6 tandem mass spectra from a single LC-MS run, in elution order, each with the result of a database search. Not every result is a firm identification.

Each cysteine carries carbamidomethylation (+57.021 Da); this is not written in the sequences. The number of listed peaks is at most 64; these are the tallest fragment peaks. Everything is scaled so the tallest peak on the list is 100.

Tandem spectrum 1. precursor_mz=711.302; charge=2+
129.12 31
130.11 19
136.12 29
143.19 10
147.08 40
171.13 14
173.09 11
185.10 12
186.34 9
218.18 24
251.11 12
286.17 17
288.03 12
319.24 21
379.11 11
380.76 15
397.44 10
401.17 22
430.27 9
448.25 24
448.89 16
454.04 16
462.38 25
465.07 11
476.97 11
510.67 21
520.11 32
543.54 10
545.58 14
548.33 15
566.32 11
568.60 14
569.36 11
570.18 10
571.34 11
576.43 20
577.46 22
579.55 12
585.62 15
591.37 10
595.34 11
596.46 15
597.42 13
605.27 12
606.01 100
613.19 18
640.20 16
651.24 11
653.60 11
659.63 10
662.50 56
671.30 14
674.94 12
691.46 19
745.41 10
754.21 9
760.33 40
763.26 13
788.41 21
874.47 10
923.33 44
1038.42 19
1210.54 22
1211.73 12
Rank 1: LGDDYS(+79.97)DKETAK 0.99
Modifications: phosphorylation on S6; Bond coverage: 9 of 11; From protein: Bud site selection protein 3 (BUD3, P25558); Species: Saccharomyces cerevisiae; Stretches of unproven order: L1-G2, Y5-S6
Fragment matches:
129.12 31 y1-H2O
130.11 19 ?
136.12 29 immonium Y
143.19 10 a2
147.08 40 y1
171.13 14 b2
173.09 11 ?
185.10 12 ?
186.34 9 ?
218.18 24 y2
251.11 12 ?
286.17 17 b3
288.03 12 ?
319.24 21 y3
379.11 11 ?
380.76 15 y7-H3PO4++
397.44 10 ?
401.17 22 b4
430.27 9 y4-H2O
448.25 24 y4
448.89 16 ?
454.04 16 ?
462.38 25 y8-H3PO4++
465.07 11 ?
476.97 11 ?
510.67 21 ?
520.11 32 y9-H3PO4++
543.54 10 ?
545.58 14 ?
548.33 15 ?
566.32 11 ?
568.60 14 ?
569.36 11 ?
570.18 10 ?
571.34 11 ?
576.43 20 y5
577.46 22 y10-H3PO4++
579.55 12 ?
585.62 15 ?
591.37 10 ?
595.34 11 ?
596.46 15 ?
597.42 13 ?
605.27 12 ?
606.01 100 y11-H3PO4++
613.19 18 ?
640.20 16 ?
651.24 11 ?
653.60 11 ?
659.63 10 ?
662.50 56 precursor-H3PO4++
671.30 14 ?
674.94 12 ?
691.46 19 y6
745.41 10 ?
754.21 9 ?
760.33 40 y7-H3PO4
763.26 13 ?
788.41 21 ?
874.47 10 ?
923.33 44 ?
1038.42 19 y9-H3PO4
1210.54 22 y11-H3PO4
1211.73 12 y11-H3PO4 isotope

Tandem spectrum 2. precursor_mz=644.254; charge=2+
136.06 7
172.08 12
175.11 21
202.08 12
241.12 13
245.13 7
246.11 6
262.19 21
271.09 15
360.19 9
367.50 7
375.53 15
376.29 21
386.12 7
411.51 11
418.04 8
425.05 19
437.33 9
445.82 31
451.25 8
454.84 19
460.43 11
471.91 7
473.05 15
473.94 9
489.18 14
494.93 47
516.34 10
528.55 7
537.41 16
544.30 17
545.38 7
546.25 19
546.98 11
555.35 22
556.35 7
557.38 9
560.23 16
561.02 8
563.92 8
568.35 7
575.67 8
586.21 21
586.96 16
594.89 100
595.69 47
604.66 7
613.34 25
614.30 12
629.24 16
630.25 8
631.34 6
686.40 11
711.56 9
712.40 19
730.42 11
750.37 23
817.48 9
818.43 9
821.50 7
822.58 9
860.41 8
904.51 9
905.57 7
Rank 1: SNS(+79.97)AHS(+79.97)ALNAR 0.55; else S(+79.97)NSAHS(+79.97)ALNAR 0.40
The site of the modification is ambiguous.
From protein: Eisosome protein SEG1 (SEG1, Q04279); Species: Saccharomyces cerevisiae
Fragment matches (first sequence):
136.06 7 ?
172.08 12 ?
175.11 21 y1
202.08 12 b2
241.12 13 ?
245.13 7 ?
246.11 6 ?
262.19 21 ?
271.09 15 b3-H3PO4
360.19 9 y3
367.50 7 ?
375.53 15 ?
376.29 21 ?
386.12 7 ?
411.51 11 ?
418.04 8 ?
425.05 19 ?
437.33 9 ?
445.82 31 ?
451.25 8 y8-H2O++
454.84 19 ?
460.43 11 y8++
471.91 7 ?
473.05 15 ?
473.94 9 ?
489.18 14 ?
494.93 47 y9-H3PO4++
516.34 10 ?
528.55 7 ?
537.41 16 ?
544.30 17 y5
545.38 7 y5 isotope
546.25 19 ?
546.98 11 ?
555.35 22 ?
556.35 7 ?
557.38 9 ?
560.23 16 b5-NH3
561.02 8 ?
563.92 8 ?
568.35 7 ?
575.67 8 ?
586.21 21 ?
586.96 16 ?
594.89 100 precursor-H3PO4++
595.69 47 ?
604.66 7 ?
613.34 25 y6-H3PO4
614.30 12 y6-H3PO4 isotope
629.24 16 ?
630.25 8 ?
631.34 6 ?
686.40 11 ?
711.56 9 ?
712.40 19 ?
730.42 11 ?
750.37 23 y7-H3PO4
817.48 9 ?
818.43 9 ?
821.50 7 y8-H3PO4
822.58 9 ?
860.41 8 ?
904.51 9 ?
905.57 7 ?

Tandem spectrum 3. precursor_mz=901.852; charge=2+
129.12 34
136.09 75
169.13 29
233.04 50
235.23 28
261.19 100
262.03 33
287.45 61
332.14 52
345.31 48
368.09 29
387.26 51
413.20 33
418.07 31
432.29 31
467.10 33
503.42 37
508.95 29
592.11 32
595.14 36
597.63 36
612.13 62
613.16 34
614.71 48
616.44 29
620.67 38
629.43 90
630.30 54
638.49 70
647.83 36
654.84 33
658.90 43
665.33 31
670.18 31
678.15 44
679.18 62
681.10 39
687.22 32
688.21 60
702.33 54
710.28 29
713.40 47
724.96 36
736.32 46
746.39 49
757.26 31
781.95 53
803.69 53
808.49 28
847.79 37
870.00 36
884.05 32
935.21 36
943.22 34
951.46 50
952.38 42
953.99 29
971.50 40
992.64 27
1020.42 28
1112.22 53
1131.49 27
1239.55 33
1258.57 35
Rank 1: YPAPGTS(+79.97)PSHNEGNS(+79.97)K 0.80; else YPAPGT(+79.97)SPSHNEGNS(+79.97)K 0.15
The site of the modification is ambiguous.
From protein: EH domain-containing and endocytosis protein 1 (EDE1, P34216); Species: Saccharomyces cerevisiae
Fragment matches (first sequence):
129.12 34 y1-H2O
136.09 75 ?
169.13 29 ?
233.04 50 a2
235.23 28 ?
261.19 100 b2
262.03 33 ?
287.45 61 ?
332.14 52 b3
345.31 48 ?
368.09 29 ?
387.26 51 y4-H3PO4
413.20 33 ?
418.07 31 ?
432.29 31 ?
467.10 33 ?
503.42 37 ?
508.95 29 ?
592.11 32 ?
595.14 36 ?
597.63 36 ?
612.13 62 ?
613.16 34 ?
614.71 48 ?
616.44 29 ?
620.67 38 ?
629.43 90 ?
630.30 54 ?
638.49 70 ?
647.83 36 ?
654.84 33 ?
658.90 43 ?
665.33 31 ?
670.18 31 ?
678.15 44 ?
679.18 62 ?
681.10 39 ?
687.22 32 ?
688.21 60 ?
702.33 54 ?
710.28 29 y6-H2O
713.40 47 ?
724.96 36 ?
736.32 46 b7-H2O or y13++
746.39 49 ?
757.26 31 ?
781.95 53 ?
803.69 53 ?
808.49 28 ?
847.79 37 ?
870.00 36 ?
884.05 32 ?
935.21 36 ?
943.22 34 ?
951.46 50 y9-H3PO4
952.38 42 y8
953.99 29 ?
971.50 40 ?
992.64 27 ?
1020.42 28 ?
1112.22 53 ?
1131.49 27 ?
1239.55 33 ?
1258.57 35 ?

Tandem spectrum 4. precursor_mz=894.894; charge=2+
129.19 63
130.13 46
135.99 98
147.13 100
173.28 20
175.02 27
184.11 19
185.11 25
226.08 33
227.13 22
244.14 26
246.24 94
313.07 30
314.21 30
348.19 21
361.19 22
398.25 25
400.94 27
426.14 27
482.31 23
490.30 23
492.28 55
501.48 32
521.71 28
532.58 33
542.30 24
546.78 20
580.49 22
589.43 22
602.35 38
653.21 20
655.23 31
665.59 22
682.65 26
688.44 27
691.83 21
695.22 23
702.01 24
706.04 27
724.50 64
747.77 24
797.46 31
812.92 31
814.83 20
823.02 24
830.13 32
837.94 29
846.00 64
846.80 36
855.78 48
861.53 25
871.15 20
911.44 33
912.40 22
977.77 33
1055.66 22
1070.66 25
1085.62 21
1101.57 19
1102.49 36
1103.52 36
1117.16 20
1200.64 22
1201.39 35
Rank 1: RSSIGS(+79.97)QDSSDVEDVK 0.70; else RSS(+79.97)IGSQDSSDVEDVK 0.15; else RS(+79.97)SIGSQDSSDVEDVK 0.10
The site of the modification is ambiguous.
From protein: Stationary phase protein 4 (SPG4, Q04438); Species: Saccharomyces cerevisiae
Fragment matches (first sequence):
129.19 63 a1
130.13 46 ?
135.99 98 ?
147.13 100 y1
173.28 20 ?
175.02 27 ?
184.11 19 ?
185.11 25 ?
226.08 33 b2-H2O
227.13 22 ?
244.14 26 b2
246.24 94 y2
313.07 30 b3-H2O
314.21 30 b3-NH3
348.19 21 ?
361.19 22 y3
398.25 25 ?
400.94 27 ?
426.14 27 b4-H2O
482.31 23 ?
490.30 23 y4
492.28 55 ?
501.48 32 b5
521.71 28 ?
532.58 33 ?
542.30 24 ?
546.78 20 ?
580.49 22 ?
589.43 22 y5
602.35 38 ?
653.21 20 ?
655.23 31 ?
665.59 22 ?
682.65 26 ?
688.44 27 ?
691.83 21 ?
695.22 23 ?
702.01 24 ?
706.04 27 ?
724.50 64 y14-H3PO4++
747.77 24 ?
797.46 31 ?
812.92 31 ?
814.83 20 ?
823.02 24 ?
830.13 32 ?
837.94 29 ?
846.00 64 precursor-H3PO4++
846.80 36 ?
855.78 48 ?
861.53 25 y8-NH3
871.15 20 ?
911.44 33 b8
912.40 22 b8 isotope
977.77 33 ?
1055.66 22 ?
1070.66 25 ?
1085.62 21 b10
1101.57 19 ?
1102.49 36 b11-H3PO4
1103.52 36 ?
1117.16 20 ?
1200.64 22 b11
1201.39 35 ?

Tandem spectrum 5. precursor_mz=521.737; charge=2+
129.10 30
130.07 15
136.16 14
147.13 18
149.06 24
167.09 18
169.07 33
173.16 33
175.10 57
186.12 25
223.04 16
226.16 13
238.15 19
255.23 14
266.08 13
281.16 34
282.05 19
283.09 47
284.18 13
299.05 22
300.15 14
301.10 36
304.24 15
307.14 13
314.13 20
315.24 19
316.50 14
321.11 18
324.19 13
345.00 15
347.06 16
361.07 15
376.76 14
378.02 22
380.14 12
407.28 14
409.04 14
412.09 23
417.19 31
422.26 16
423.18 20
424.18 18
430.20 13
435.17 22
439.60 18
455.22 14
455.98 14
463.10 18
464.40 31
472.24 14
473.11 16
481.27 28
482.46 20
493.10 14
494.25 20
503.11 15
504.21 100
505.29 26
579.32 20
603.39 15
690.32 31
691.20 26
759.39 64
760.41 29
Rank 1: GQS(+79.97)SVSLER 0.90; else GQSS(+79.97)VSLER 0.05
The site of the modification is ambiguous.
Modifications: phosphorylation on S3; Bond coverage: 7 of 8; From protein: Protein ECM30 (ECM30, Q06673); Species: Saccharomyces cerevisiae; Stretches of unproven order: G1-Q2
Fragment matches (first sequence):
129.10 30 ?
130.07 15 ?
136.16 14 ?
147.13 18 ?
149.06 24 ?
167.09 18 ?
169.07 33 b2-NH3
173.16 33 ?
175.10 57 y1
186.12 25 b2
223.04 16 ?
226.16 13 ?
238.15 19 ?
255.23 14 ?
266.08 13 ?
281.16 34 ?
282.05 19 ?
283.09 47 ?
284.18 13 ?
299.05 22 ?
300.15 14 ?
301.10 36 ?
304.24 15 y2
307.14 13 ?
314.13 20 ?
315.24 19 ?
316.50 14 ?
321.11 18 ?
324.19 13 ?
345.00 15 ?
347.06 16 ?
361.07 15 ?
376.76 14 ?
378.02 22 ?
380.14 12 ?
407.28 14 ?
409.04 14 ?
412.09 23 ?
417.19 31 y3
422.26 16 ?
423.18 20 ?
424.18 18 ?
430.20 13 ?
435.17 22 ?
439.60 18 ?
455.22 14 ?
455.98 14 ?
463.10 18 ?
464.40 31 ?
472.24 14 ?
473.11 16 ?
481.27 28 ?
482.46 20 ?
493.10 14 ?
494.25 20 ?
503.11 15 ?
504.21 100 y4
505.29 26 y4 isotope
579.32 20 ?
603.39 15 y5
690.32 31 y6
691.20 26 ?
759.39 64 y7-H3PO4
760.41 29 y7-H3PO4 isotope

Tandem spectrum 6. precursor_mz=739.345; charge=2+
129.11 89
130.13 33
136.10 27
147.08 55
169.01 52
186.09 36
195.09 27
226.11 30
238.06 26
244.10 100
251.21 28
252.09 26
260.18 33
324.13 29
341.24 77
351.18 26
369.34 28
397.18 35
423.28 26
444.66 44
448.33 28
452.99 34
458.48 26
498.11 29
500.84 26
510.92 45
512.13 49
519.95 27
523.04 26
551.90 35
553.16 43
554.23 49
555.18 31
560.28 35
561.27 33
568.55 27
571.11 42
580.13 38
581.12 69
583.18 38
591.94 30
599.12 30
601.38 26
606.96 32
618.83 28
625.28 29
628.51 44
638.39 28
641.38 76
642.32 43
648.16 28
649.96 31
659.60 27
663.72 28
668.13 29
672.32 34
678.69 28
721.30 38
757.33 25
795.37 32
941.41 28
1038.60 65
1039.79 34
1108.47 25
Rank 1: ANSS(+79.97)PTTNIDHLK 0.90; else ANS(+79.97)SPTTNIDHLK 0.10
The site of the modification is ambiguous.
Modifications: phosphorylation on S4; Bond coverage: 8 of 12; From protein: Vacuolar protein sorting-associated protein 27 (VPS27, P40343); Species: Saccharomyces cerevisiae; Stretches of unproven order: A1-N2, S3-S4, T6-N8
Fragment matches (first sequence):
129.11 89 y1-H2O
130.13 33 ?
136.10 27 ?
147.08 55 y1
169.01 52 b2-NH3
186.09 36 b2
195.09 27 ?
226.11 30 ?
238.06 26 ?
244.10 100 ?
251.21 28 ?
252.09 26 ?
260.18 33 y2
324.13 29 ?
341.24 77 ?
351.18 26 ?
369.34 28 ?
397.18 35 y3
423.28 26 ?
444.66 44 ?
448.33 28 ?
452.99 34 ?
458.48 26 ?
498.11 29 ?
500.84 26 ?
510.92 45 ?
512.13 49 y4
519.95 27 y9++
523.04 26 ?
551.90 35 ?
553.16 43 ?
554.23 49 y10-H3PO4++
555.18 31 ?
560.28 35 ?
561.27 33 ?
568.55 27 ?
571.11 42 ?
580.13 38 ?
581.12 69 ?
583.18 38 ?
591.94 30 ?
599.12 30 ?
601.38 26 ?
606.96 32 ?
618.83 28 ?
625.28 29 y5
628.51 44 ?
638.39 28 ?
641.38 76 ?
642.32 43 ?
648.16 28 ?
649.96 31 ?
659.60 27 ?
663.72 28 ?
668.13 29 ?
672.32 34 ?
678.69 28 ?
721.30 38 ?
757.33 25 ?
795.37 32 ?
941.41 28 y8
1038.60 65 y9
1039.79 34 y9 isotope
1108.47 25 ?

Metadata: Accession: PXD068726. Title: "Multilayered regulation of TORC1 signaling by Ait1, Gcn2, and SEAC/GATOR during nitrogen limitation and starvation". In terms of species, the sample is from Saccharomyces cerevisiae. Proteins reduced/alkylated (TCEP, iodoacetamide), digested with LysC then trypsin, C18 desalted, phosphopeptides enriched with Ti(IV)-IMAC (flow-through kept for total protein); label-free LC-MS/MS on Orbitrap Fusion Lumos. Cleavage enzyme: trypsin. The mass spectrometer was Orbitrap Fusion Lumos. Low-resolution MS/MS; allow 0.5 m/z on fragment masses.